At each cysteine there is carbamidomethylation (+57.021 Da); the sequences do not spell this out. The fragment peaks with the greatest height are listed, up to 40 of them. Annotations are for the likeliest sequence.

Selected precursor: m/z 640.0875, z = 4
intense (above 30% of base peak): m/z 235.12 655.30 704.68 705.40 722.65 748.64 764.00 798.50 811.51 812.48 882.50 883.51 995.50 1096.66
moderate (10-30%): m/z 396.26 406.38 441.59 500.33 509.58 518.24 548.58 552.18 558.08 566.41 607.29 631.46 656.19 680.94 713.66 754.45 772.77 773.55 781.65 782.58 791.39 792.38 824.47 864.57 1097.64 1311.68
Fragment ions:
518.24 → y4
655.30 → y5
754.45 → y6
811.51 → y7
406.38 → y7++
882.50 → y8
995.50 → y9
1096.66 → y10
1311.68 → y13
704.68 → y14++
748.64 → y15++
235.12 → b2
500.33 → y4-H2O
566.41 → b11-H2O++ or y17+++
680.94 → b14++ or b21+++
812.48 → y7 M+1
883.51 → y8 M+1
1097.64 → y10 M+1
Suggested sequence: HPGVLKDDVTSPGGTTIAGVHELEK (50%) or HPGVLKDDVTSPGGTTIAGVHEIEK (50%)

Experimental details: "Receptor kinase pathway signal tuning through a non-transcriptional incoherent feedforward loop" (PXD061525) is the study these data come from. Sample species: Arabidopsis thaliana. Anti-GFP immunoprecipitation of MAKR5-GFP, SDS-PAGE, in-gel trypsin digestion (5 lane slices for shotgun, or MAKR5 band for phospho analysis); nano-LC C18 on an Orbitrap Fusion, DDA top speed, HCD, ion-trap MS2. Conditions of this sample: treatment: CLE45 peptide; material: roots; dose: 20 nM; time: 3 h treatment; extract: anti-GFP immunoprecipitate, gel lane 15-250 kDa. Enzyme: trypsin. The spectra were recorded on Orbitrap Fusion. Expect fragment mass errors of up to 0.5 m/z.